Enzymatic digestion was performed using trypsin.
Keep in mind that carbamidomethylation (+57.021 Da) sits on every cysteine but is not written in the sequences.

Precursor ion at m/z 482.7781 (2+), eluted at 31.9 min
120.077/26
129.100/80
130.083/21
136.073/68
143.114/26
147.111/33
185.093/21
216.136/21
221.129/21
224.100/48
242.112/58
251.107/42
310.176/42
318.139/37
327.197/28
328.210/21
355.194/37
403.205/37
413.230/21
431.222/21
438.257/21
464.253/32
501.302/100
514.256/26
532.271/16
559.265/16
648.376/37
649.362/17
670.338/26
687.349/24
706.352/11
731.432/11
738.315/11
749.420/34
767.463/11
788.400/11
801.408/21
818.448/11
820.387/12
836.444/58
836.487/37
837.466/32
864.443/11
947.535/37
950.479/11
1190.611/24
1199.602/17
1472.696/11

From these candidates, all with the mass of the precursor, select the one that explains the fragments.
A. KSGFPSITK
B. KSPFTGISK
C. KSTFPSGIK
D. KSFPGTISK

C
Ion types: b and y; matched: 5 for A, 5 for B, 8 for C and 5 for D.

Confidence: very strong, 99%
Matched peaks: 501.302 is y5; 242.112 is int(PSG); 836.444 is y8; 648.376 is y6; 749.420 is y7; 147.111 is y1; 464.253 is b4; 687.349 is b7-H2O; 801.408 is b8-NH3; 216.136 is b2; 818.448 is b8